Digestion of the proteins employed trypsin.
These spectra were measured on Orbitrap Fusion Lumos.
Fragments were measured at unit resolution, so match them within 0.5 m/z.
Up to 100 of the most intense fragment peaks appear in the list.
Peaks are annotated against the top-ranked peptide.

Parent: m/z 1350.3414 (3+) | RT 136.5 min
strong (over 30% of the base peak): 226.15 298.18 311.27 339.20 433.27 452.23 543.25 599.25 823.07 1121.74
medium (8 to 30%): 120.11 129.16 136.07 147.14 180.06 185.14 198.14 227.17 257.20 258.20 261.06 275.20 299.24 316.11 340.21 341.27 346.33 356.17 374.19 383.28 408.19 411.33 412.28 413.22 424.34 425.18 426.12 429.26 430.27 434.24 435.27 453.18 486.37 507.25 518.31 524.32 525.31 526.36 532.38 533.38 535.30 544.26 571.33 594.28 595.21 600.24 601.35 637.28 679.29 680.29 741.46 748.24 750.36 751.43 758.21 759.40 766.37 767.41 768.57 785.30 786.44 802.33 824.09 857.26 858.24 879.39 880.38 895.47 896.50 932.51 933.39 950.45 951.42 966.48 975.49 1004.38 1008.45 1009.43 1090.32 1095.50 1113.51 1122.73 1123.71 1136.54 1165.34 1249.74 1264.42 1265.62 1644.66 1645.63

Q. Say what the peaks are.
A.
- 120.11: F immonium
- 136.07: Y immonium
- 147.14: y1
- 275.20: y2
- 298.18: b3-H2O
- 316.11: b3
- 429.26: b4
- 433.27: y4
- 434.24: y4 13C
- 532.38: y5
- 533.38: y5 13C
- 543.25: b5
- 544.26: b5 13C
- 679.29: y6
- 680.29: y6 13C
- 750.36: y7
- 823.07: y15++
- 879.39: y8
- 896.50: y16++
- 950.45: b8
- 951.42: b8 13C
- 1008.45: y9
- 1121.74: y20++ or y10
- 1136.54: b10
- 1249.74: y11

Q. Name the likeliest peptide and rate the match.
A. TTLLNPYFGEFGGM(+15.99)YVPQILM(+15.99)PALNQLEEAFVSAQK (prob. 0.99)

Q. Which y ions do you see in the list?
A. y1, y2, y4, y5, y6, y7, y8, y9, y11, y15 and y16.